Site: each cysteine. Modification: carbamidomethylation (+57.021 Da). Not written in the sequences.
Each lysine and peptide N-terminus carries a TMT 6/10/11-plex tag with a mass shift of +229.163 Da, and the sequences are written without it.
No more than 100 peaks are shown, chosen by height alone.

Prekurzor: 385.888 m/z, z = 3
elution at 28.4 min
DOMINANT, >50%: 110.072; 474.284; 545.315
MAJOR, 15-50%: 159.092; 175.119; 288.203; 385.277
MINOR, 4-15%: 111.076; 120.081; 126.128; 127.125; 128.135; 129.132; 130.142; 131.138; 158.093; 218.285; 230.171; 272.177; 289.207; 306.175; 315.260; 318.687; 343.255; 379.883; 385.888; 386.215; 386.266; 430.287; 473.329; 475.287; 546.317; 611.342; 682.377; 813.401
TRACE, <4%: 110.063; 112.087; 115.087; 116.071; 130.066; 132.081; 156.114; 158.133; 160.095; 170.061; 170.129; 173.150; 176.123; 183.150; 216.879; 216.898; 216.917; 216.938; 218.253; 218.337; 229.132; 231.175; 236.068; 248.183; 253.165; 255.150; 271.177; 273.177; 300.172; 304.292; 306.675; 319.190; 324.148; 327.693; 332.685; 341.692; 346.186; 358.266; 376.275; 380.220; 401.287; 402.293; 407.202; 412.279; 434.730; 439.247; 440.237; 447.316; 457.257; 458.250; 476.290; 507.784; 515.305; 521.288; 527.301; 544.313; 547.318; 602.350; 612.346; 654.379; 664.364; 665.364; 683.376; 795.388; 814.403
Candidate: ISDHWIR (confidence 85%); or LSDHWLR (confidence 10%)
Mods: only the fixed ones
Chemical formula: C50[13C]4H83N14[15N]O13
Calculated mass: 1154.6399 Da
Intensity explained: 79%
Neutral mass: 1154.642 Da
Peak assignments, taking the likeliest candidate:
immonium H 110.072
b3 545.315
y3 474.284
y1 175.119
immonium W 159.092
y2 288.203
b3 isotope 546.317
y3 isotope 475.287
reporter ion 130.142
whole tag 230.171
reporter ion 129.132
reporter ion 126.128
reporter ion 127.125
reporter ion 128.135
b1 343.255
reporter ion 131.138
y4^2 306.175
b2 430.287
b4 682.377
internal WI-CO 272.177
precursor^3 385.888
y1-NH3 158.093
precursor-H2O^3 379.883
y4 611.342
immonium H isotope 111.076
y2 isotope 289.207
a1 315.260
y6 813.401
b4^2 341.692
y2-NH3 271.177
b4-H2O 664.364
b4-H2O^2 332.685
immonium W isotope 160.095
a4 654.379
precursor-H2O^3 isotope 380.220
y1 isotope 176.123
internal WI 300.172
y3-NH3 457.257
b4 isotope 683.376
b3 2nd isotope 547.318
immonium R-NH3 112.087
a2 402.293
b2-H2O 412.279
y6 isotope 814.403
b3-H2O 527.301
y4^2 isotope 306.675
y3-NH3^2 229.132
y3 2nd isotope 476.290
y6-H2O 795.388
y4 isotope 612.346
b4-H2O isotope 665.364
whole tag isotope 231.175
internal HW 324.148
b5^2 434.730
internal WI-CO isotope 273.177
y6^2 407.202

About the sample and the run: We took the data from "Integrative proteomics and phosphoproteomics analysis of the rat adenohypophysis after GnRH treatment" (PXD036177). The sample material stems from Rattus norvegicus. Conditions of this sample: material: adenohypophysis; multiplexed conditions: negative control and GnRH (gonadorelin) treated. The proteins had been digested by trypsin. Mass spectrometer Q Exactive HF, fragmentation HCD.